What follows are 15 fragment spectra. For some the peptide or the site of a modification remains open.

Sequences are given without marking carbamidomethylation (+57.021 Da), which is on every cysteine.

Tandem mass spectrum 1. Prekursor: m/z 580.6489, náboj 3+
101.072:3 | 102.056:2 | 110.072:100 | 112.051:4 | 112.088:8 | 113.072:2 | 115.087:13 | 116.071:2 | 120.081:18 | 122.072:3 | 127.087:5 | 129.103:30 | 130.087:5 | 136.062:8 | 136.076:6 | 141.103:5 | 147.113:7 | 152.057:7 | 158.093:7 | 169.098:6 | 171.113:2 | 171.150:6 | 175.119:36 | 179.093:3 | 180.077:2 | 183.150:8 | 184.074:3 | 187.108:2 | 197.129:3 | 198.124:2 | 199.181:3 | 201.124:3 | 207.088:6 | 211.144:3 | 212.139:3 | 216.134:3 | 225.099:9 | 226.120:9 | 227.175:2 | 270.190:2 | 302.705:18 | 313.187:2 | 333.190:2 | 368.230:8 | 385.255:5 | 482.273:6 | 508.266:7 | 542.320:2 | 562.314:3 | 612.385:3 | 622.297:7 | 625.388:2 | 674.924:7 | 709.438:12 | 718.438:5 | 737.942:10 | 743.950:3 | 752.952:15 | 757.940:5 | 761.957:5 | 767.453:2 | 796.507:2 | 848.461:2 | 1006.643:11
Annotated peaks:
- y1, 175.119
- y3, 385.255
- y6, 612.385
- y8, 796.507
- y10, 1006.643
- y12²⁺, 625.388
- y13²⁺, 674.924
- b2, 225.099
- y1-NH3, 158.093
- y2-H2O, 270.190
- y3-NH3, 368.230
- y14-H3PO4²⁺, 709.438
- y15-H3PO4²⁺, 752.952
- b2-H2O, 207.088
- int VS-H2O, 169.098
- int LG, 171.113
- int PL-CO, 183.150
- int VS, 187.108
- int PL, 211.144
- Imm-H, 110.072
- Imm-R-NH3, 112.088
Assignment: HSS[Phospho]VSRPLALGGLPIR
Chance of being right: 0.90
Alternative assignments: HS[Phospho]SVSRPLALGGLPIR 0.10
Positional isomers that this scan does not fully resolve.
Molecular formula: C73H127N24O23P
Mass error: +0.3 ppm
Stretches of unproven order: H1-S2, S5-R6, P7-L8, A9-L10, G11-L13, P14-I15

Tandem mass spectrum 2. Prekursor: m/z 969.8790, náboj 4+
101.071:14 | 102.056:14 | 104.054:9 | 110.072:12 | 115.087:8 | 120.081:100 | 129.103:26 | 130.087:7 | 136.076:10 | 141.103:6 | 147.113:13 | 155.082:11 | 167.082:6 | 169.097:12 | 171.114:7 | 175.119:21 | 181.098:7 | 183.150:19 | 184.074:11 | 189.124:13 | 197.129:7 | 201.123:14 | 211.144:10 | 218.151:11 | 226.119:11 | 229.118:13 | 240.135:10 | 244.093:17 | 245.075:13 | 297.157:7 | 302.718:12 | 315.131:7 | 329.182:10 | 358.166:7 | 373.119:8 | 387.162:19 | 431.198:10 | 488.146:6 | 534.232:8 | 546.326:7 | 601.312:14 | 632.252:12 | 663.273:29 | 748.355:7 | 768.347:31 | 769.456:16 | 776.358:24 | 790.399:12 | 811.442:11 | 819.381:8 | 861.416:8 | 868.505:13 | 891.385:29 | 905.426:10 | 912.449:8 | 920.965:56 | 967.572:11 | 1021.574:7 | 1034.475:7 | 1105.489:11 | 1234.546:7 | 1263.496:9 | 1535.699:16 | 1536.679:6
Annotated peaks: nothing assigned
Assignment: unidentified

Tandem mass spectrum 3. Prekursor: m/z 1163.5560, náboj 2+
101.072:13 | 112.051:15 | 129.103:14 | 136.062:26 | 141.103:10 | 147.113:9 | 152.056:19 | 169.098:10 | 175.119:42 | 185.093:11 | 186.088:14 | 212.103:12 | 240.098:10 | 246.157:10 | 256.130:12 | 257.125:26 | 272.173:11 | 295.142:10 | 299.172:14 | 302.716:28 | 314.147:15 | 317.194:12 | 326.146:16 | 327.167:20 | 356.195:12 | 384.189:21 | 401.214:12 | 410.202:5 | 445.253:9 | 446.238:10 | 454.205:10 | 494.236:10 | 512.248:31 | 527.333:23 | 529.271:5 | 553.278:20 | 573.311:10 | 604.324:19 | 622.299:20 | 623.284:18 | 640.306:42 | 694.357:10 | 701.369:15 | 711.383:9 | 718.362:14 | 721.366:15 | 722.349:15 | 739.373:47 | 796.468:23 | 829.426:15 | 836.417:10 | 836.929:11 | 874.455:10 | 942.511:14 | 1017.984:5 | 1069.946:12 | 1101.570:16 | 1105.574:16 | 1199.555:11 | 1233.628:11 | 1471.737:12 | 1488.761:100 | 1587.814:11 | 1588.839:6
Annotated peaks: nothing assigned
Assignment: unidentified

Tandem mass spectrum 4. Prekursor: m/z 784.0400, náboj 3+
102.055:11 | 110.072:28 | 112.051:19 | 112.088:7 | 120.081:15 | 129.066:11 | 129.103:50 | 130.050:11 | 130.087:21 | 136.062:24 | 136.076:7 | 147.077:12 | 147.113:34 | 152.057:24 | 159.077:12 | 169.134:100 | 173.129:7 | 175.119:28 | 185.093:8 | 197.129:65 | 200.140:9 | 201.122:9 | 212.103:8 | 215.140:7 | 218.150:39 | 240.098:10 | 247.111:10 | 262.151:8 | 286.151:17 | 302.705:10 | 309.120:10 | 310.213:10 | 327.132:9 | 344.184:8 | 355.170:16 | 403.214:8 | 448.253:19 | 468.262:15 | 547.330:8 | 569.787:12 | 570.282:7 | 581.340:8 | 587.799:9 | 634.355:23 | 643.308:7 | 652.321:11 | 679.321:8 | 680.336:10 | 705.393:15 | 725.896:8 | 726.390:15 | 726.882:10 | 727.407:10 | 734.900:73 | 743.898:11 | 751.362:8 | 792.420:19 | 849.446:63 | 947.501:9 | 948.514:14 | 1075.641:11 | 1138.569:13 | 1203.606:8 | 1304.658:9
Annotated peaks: nothing assigned
Assignment: none found

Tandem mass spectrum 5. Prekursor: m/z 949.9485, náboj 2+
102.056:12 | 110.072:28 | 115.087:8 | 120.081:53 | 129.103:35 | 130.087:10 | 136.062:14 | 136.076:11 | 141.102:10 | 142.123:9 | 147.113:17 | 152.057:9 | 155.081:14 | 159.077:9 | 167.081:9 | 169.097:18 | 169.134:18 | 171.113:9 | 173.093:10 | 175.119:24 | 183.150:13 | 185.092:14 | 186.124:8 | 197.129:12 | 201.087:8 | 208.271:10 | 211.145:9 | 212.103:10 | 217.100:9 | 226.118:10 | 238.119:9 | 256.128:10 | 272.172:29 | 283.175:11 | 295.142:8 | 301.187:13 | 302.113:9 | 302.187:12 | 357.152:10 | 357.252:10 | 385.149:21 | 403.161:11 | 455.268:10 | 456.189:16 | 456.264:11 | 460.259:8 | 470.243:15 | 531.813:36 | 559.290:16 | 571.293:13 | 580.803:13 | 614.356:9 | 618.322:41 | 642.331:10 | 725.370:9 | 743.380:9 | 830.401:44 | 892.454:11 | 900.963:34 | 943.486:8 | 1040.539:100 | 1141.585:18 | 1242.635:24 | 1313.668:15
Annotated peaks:
- y1, 175.119
- y2, 272.172
- y6, 618.322
- y8, 830.401
- y9, 943.486
- y10, 1040.539
- y11, 1141.585
- y11²⁺, 571.293
- y12, 1242.635
- y13, 1313.668
- b6-H3PO4, 559.290
- parent-H3PO4²⁺, 900.963
- int TA-H2O, 155.081
- int GT, 159.077
- int TA, 173.093
- int PL-CO, 183.150
- int PL, 211.145
- Imm-F, 120.081
Assignment: LS[Phospho]FGTATTPLPDASSTPR
Chance of being right: 0.60
Alternative assignments: LSFGT[Phospho]ATTPLPDASSTPR 0.35
Positional isomers that this scan does not fully resolve.

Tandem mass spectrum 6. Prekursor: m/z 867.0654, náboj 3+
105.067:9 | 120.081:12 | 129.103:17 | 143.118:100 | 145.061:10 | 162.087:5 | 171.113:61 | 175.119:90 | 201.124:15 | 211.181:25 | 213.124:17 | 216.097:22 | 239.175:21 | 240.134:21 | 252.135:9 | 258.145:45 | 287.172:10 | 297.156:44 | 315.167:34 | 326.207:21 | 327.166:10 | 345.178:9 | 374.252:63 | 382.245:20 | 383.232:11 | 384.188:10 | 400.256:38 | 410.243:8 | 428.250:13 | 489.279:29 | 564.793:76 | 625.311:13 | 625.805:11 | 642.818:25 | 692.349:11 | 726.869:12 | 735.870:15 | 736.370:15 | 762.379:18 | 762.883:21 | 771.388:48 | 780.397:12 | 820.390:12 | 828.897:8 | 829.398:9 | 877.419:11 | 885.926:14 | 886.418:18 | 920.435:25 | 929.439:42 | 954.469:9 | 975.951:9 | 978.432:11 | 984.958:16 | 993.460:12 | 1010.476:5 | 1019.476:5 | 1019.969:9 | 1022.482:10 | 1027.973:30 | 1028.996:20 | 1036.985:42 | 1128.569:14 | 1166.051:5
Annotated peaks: nothing assigned
Assignment: none found

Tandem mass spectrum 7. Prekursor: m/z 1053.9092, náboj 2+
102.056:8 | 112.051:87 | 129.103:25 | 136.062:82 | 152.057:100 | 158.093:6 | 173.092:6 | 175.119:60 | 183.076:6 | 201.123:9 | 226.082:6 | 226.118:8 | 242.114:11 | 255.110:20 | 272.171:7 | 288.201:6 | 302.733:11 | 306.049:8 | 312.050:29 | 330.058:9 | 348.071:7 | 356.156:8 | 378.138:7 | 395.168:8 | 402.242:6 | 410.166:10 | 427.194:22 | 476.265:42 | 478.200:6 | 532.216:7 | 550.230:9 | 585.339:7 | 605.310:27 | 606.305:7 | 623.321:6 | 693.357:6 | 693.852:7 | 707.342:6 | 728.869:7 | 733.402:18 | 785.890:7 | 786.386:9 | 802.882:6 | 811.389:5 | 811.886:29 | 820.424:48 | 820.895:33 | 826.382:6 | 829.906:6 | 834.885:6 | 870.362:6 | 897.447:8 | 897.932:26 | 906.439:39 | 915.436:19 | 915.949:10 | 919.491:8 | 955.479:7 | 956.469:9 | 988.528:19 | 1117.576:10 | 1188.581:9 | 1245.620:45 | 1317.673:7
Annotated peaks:
- y1, 175.119
- y2, 288.201
- y4, 476.265
- y5, 605.310
- y6, 733.402
- y7, 820.424
- y8, 919.491
- b2, 173.092
- y1-NH3, 158.093
- y9-H3PO4, 988.528
- y10-H3PO4, 1117.576
- y11-H3PO4, 1188.581
- y12-H3PO4, 1245.620
- y12-H3PO4²⁺, 623.321
- y16-H3PO4²⁺, 834.885
- b3-H3PO4, 242.114
- b4-H3PO4, 356.156
- b5-H3PO4, 427.194
- Imm-E, 102.056
- y5 isotope, 606.305
Assignment: TAS[Phospho]NAS[Phospho]AGAES[Phospho]VSKEGMIR at M+1
Chance of being right: 0.95
Molecular formula: C74H131N24O39P3S
Stretches of unproven order: T1-A2, S3-S11, G16-M17

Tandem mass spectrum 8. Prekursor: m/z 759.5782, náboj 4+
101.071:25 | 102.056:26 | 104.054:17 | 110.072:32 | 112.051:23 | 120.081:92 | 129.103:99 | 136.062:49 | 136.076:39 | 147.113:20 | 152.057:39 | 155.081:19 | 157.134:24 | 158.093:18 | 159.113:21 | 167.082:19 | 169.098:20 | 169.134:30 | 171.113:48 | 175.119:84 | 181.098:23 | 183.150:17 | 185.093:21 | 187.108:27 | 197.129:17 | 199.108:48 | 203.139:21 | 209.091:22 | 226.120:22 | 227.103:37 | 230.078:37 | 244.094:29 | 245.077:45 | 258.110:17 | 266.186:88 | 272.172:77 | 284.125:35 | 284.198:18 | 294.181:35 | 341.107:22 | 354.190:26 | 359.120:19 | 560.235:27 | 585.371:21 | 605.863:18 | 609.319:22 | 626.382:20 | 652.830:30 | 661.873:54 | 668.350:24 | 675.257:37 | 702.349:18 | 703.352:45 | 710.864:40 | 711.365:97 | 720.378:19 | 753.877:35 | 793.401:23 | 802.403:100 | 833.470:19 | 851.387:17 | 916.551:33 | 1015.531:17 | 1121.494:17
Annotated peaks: nothing assigned
Assignment: no confident match

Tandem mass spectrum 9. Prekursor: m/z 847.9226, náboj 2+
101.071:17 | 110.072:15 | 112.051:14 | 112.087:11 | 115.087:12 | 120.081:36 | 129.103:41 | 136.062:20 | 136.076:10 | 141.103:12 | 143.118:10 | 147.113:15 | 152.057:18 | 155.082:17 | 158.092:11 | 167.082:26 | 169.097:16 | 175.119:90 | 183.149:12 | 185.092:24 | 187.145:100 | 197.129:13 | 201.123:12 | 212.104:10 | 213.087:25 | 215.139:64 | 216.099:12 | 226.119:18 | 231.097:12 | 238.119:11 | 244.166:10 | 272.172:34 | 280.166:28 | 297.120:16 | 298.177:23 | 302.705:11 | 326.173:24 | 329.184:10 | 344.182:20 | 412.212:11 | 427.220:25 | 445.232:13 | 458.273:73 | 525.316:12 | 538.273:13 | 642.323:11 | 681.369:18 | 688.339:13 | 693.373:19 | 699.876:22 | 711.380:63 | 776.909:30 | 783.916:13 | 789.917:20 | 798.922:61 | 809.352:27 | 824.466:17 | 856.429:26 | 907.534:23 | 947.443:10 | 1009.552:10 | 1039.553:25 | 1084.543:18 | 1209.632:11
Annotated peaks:
- y1, 175.119
- y4, 458.273
- y7, 809.352
- b2, 215.139
- b3, 344.182
- b4, 445.232
- y1-NH3, 158.092
- y7-H3PO4, 711.380
- y8-H3PO4, 824.466
- y10-H3PO4, 1039.553
- b2-H2O, 197.129
- b3-H2O, 326.173
- b4-H2O, 427.220
- a2, 187.145
- int PS-H2O, 167.082
- int PS, 185.092
- int LS, 201.123
- int ET-H2O, 213.087
- int SQ, 216.099
- int ET, 231.097
- int LPS-H2O, 280.166
- int LPS, 298.177
- int LSQ, 329.184
- Imm-Q, 101.071
- Imm-R-NH3, 112.087
Assignment: TIETLSQLPSS[Phospho]PSVR
Chance of being right: 0.80
Alternative assignments: TIETLSQLPS[Phospho]SPSVR 0.20
Positional isomers that this scan does not fully resolve.

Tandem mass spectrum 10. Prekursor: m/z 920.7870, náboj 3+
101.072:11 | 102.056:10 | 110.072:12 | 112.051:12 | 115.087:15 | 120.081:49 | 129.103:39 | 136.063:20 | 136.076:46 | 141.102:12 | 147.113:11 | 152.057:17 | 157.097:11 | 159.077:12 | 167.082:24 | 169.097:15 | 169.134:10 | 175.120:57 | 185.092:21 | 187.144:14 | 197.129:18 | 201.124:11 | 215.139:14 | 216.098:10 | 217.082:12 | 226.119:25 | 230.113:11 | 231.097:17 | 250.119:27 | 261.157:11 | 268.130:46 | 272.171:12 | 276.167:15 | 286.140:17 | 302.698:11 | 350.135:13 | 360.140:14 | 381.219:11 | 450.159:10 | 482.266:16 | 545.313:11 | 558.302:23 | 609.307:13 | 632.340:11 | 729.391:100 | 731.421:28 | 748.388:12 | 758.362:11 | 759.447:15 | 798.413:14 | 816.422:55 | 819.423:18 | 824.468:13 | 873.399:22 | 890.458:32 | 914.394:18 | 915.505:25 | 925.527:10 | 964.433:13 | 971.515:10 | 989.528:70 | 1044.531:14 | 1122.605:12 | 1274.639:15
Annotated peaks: nothing assigned
Assignment: unidentified

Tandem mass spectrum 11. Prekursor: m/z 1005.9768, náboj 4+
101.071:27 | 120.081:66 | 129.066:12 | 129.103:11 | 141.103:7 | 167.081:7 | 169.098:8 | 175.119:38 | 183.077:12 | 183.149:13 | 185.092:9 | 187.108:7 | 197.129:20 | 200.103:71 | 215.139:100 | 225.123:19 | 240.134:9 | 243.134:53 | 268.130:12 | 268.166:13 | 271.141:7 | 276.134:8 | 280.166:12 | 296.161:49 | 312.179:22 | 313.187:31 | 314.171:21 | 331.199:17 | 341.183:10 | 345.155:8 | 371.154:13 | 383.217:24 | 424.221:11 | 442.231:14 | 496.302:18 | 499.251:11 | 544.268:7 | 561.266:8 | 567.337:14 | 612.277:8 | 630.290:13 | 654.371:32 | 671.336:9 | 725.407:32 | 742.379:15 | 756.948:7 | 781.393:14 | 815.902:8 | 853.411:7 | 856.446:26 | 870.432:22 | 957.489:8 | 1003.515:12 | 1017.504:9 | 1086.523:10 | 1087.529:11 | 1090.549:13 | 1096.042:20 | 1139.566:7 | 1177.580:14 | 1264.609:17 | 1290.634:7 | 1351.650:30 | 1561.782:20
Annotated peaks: nothing assigned
Assignment: no confident match

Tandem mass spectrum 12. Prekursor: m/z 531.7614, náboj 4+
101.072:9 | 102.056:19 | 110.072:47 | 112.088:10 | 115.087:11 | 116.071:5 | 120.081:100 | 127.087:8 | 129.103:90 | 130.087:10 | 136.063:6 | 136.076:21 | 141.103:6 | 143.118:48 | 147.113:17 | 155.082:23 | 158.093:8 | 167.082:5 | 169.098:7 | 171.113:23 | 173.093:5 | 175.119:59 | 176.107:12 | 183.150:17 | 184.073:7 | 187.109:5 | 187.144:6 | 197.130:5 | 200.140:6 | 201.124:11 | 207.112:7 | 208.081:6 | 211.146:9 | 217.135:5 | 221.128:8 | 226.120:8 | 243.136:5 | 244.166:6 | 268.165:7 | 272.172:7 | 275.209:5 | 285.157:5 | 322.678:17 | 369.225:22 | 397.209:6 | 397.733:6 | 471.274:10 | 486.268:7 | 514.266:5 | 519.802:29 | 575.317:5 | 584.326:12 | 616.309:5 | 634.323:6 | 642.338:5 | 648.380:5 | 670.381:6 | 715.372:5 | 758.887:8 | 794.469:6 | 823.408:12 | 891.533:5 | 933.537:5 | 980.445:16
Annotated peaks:
- y1, 175.119
- y2, 272.172
- y3, 369.225
- b2, 211.146
- b3, 268.165
- y1-NH3, 158.093
- y6-H3PO4, 648.380
- y8-H3PO4²⁺, 471.274
- y9-H3PO4²⁺, 519.802
- y10-H3PO4²⁺, 584.326
- y12-H3PO4²⁺, 715.372
- y13-H3PO4²⁺, 758.887
- y14-H3PO4²⁺, 823.408
- a2, 183.150
- int PG-CO, 127.087
- int GI-CO, 143.118
- int PG, 155.082
- int GI, 171.113
- int IE, 243.136
- int PGIE, 397.209
- Imm-E, 102.056
- Imm-H, 110.072
- Imm-R-NH3, 112.088
- Imm-F, 120.081
Assignment: LPGIESFDEPHRPLS[Phospho]PPR
Chance of being right: 0.99
Molecular formula: C92H143N26O30P
Mass error: -1.7 ppm
Stretches of unproven order: L1-P2, I4-S15

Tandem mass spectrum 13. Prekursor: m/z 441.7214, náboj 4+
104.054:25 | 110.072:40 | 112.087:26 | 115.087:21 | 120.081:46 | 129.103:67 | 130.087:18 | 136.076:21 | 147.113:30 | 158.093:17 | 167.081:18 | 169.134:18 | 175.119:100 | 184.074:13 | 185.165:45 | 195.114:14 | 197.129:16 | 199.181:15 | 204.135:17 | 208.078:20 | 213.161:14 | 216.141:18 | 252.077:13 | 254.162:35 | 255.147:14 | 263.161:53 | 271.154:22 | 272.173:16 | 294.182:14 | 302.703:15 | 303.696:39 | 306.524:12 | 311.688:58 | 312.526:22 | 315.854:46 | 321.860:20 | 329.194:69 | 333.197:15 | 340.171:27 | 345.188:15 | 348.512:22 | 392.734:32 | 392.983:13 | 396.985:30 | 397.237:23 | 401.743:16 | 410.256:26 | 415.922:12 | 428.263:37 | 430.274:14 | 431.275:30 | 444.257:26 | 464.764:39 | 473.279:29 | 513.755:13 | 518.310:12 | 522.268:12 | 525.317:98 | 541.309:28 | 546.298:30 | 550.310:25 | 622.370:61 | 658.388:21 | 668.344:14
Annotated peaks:
- y1, 175.119
- y2, 272.173
- y3, 329.194
- y4, 428.263
- y5, 525.317
- y5²⁺, 263.161
- y6, 622.370
- y6²⁺, 311.688
- b2, 271.154
- y1-NH3, 158.093
- y2-H2O, 254.162
- y2-NH3, 255.147
- y4-H2O, 410.256
- b3-H3PO4, 340.171
- b5-H3PO4, 550.310
- b8-H3PO4²⁺, 522.268
- int PPV, 294.182
- Imm-R-NH3, 112.087
Assignment: NRS[Phospho]PLRRT[Phospho]PPVGPR at M+1
Chance of being right: 0.99
Molecular formula: C68H121N27O24P2
Stretches of unproven order: N1-R2, S3-T8

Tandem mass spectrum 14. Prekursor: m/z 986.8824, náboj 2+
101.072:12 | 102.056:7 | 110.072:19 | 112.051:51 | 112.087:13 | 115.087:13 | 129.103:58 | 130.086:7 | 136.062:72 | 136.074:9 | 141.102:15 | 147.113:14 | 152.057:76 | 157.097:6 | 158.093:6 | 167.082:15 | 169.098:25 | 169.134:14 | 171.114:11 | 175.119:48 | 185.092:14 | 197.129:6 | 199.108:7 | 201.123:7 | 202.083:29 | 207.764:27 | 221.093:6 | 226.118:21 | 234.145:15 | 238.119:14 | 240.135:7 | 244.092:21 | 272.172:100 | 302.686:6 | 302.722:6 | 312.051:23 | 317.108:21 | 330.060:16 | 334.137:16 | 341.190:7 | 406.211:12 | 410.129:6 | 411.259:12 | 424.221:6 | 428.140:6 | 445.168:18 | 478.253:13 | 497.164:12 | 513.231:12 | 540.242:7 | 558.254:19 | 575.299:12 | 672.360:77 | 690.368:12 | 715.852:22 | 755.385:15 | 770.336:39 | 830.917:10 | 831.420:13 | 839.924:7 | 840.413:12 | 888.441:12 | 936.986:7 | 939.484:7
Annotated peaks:
- y1, 175.119
- y2, 272.172
- y6, 770.336
- b2, 202.083
- b3, 317.108
- b4, 445.168
- b5, 558.254
- y1-NH3, 158.093
- y3-H3PO4, 341.190
- y4-H3PO4, 478.253
- y6-H3PO4, 672.360
- b4-NH3, 428.140
- b5-H2O, 540.242
- Imm-Q, 101.072
- Imm-H, 110.072
- Imm-R-NH3, 112.087
Assignment: SNDQLLS[Phospho]PTS[Phospho]PPHS[Phospho]PR
Chance of being right: 0.90
Alternative assignments: SNDQLLSPT[Phospho]S[Phospho]PPHS[Phospho]PR 0.05
Positional isomers that this scan does not fully resolve.
Molecular formula: C73H120N23O35P3
Mass error: -1.4 ppm
Stretches of unproven order: S1-N2, L6-S10, P11-S14

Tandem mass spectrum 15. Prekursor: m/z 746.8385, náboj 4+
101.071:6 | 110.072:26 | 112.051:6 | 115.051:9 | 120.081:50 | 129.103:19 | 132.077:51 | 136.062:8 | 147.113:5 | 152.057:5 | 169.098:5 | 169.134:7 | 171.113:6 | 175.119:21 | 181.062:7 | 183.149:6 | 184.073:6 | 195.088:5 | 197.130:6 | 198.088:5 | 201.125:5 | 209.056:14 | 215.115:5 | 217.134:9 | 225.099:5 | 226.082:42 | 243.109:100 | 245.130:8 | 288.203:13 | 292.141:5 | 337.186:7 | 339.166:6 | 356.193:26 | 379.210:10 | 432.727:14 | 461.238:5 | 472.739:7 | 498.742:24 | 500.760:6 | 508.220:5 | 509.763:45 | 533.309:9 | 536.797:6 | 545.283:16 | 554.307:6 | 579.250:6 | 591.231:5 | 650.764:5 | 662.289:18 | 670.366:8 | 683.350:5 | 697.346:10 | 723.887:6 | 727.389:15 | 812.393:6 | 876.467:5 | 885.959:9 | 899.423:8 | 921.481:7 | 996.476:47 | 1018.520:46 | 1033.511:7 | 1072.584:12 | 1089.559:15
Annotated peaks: nothing assigned
Assignment: unidentified

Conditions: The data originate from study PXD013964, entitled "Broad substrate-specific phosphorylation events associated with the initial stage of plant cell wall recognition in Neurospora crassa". The sample was prepared from Neurospora crassa. Measurements were performed with Q Exactive as the instrument.